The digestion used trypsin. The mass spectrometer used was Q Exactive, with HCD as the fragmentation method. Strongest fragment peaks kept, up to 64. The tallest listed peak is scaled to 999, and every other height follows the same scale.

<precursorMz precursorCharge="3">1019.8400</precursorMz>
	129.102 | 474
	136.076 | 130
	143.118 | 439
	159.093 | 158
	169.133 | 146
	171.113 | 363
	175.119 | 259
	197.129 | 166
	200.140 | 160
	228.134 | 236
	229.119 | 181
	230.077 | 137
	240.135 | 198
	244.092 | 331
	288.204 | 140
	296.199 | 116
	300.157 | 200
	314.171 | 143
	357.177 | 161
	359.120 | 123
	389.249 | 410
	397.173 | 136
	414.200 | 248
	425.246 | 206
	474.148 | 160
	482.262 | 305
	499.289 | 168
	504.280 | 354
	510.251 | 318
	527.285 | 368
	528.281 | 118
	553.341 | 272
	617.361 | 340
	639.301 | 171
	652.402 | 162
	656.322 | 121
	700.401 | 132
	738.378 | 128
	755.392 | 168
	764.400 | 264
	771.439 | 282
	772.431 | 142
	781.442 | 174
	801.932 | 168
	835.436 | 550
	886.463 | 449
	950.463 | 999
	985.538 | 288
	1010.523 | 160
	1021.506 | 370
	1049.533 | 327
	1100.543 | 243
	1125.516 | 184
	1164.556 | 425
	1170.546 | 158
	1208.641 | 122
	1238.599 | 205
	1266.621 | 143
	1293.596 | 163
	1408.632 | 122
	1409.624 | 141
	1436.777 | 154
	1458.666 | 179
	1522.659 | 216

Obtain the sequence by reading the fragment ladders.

Precursor m/z 1019.8400, charge 3+, neutral mass 3056.498 Da.

Series: y; read from: C-terminus; start: water plus a proton (19.018):
y1 175.119: +156.101 = R
y2 288.204: +113.085 = L/I
y3 389.249: +101.045 = T
y4 504.280: +115.031 = D
y5 617.361: +113.081 = L/I
y6 764.400: +147.039 = M(+15.99)
y7 835.436: +71.036 = A
y8 950.463: +115.027 = D
y9 1049.533: +99.070 = V
y10 1164.556: +115.023 = D
y11 1293.596: +129.040 = E
y12 1408.632: +115.036 = D
y13 1522.659: +114.027 = N
Final y -> MH+: 1534.85 = a gap, not read here

For the b series, read from the N-terminus and start from a proton (1.007):
b2 171.113: +170.106 = maybe A + V, or G + L/I; order not shown
b3 300.157: +129.044 = E
b4 414.200: +114.043 = N
b5 527.285: +113.085 = L/I
b6 656.322: +129.037 = E
b7 755.392: +99.070 = V
b? 1208.641: +453.249 = a gap, not read here

From b 1208.641, y 1522.659 and the neutral mass: 327.21 = a gap, not read here

These steps get as far as [170.106 Da]ENLEV[453.249 Da][327.21 Da]NDEDVDAM[Oxidation]LDTLR, leaving the gaps open. I and L are not distinguished.

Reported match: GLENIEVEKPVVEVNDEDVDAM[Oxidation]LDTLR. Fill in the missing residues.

- GL: calculated 170.106, observed 170.106
- EKPV: calculated 453.259, observed 453.249
- VEV: calculated 327.179, observed 327.21
Total: 3056.486 Da calculated, 3056.498 Da from the precursor.

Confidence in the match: 99%
Matched peaks:
  143.118 a2
  169.133 internal PV-CO
  171.113 b2
  175.119 y1
  197.129 internal PV
  200.140 internal NI-CO
  228.134 internal NI
  229.119 internal EV
  230.077 internal ND
  244.092 internal EN
  288.204 y2
  296.199 internal PVV
  300.157 b3
  357.177 internal LEN
  359.120 internal NDE
  389.249 y3
  397.173 b4-NH3
  414.200 b4
  474.148 internal NDED
  499.289 a5
  504.280 y4
  510.251 b5-NH3
  527.285 b5
  617.361 y5
  639.301 b6-NH3
  656.322 b6
  700.401 y6-CH4SO
  738.378 b7-NH3
  755.392 b7
  764.400 y6
  771.439 y7-CH4SO
  835.436 y7
  886.463 y8-CH4SO
  950.463 y8
  985.538 y9-CH4SO
  1049.533 y9
  1164.556 y10
  1208.641 b11
  1293.596 y11
  1408.632 y12
  1409.624 y12 isotope
  1436.777 b13
  1458.666 y13-CH4SO
  1522.659 y13